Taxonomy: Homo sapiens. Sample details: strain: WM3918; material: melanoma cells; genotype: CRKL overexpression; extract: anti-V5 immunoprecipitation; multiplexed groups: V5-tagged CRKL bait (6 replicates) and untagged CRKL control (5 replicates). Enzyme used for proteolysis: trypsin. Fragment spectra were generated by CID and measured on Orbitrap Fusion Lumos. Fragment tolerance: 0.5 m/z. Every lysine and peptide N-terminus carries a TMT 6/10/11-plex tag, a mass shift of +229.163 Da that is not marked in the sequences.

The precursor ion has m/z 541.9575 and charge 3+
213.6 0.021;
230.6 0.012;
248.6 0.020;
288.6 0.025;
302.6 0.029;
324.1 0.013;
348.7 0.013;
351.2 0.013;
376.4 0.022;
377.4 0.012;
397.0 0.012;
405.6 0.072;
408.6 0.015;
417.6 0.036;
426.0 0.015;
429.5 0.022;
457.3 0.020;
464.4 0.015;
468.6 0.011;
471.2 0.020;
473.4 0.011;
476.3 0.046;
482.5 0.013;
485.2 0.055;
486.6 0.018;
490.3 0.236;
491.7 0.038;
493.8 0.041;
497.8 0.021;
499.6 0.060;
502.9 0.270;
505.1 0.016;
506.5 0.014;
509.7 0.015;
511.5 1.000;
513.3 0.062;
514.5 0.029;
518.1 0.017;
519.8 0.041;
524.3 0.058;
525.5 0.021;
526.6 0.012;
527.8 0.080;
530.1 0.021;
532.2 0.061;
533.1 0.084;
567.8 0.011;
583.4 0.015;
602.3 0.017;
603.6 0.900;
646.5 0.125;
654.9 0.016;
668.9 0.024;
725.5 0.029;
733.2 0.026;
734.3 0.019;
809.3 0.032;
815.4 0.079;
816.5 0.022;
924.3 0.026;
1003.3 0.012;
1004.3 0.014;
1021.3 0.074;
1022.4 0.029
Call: FLIPDYNDEIR (confidence 99%)
Modifications: only the fixed ones
Chemical formula: C72[13C]4H115N16[15N]O22
Calculated monoisotopic mass: 1622.8507 Da
Error: -0.0 ppm
Explained intensity: 41%
Bonds covered: 8 of 10
Fragment ions: b2 (490.3), y8^2+ (511.5), y4 (532.2), y5 (646.5), b9^2+ (668.9), b10^2+ (725.5), y6 (809.3), b5 (815.4), b5 iso1 (816.5), y7 (924.3), y8 (1021.3), y8 iso1 (1022.4)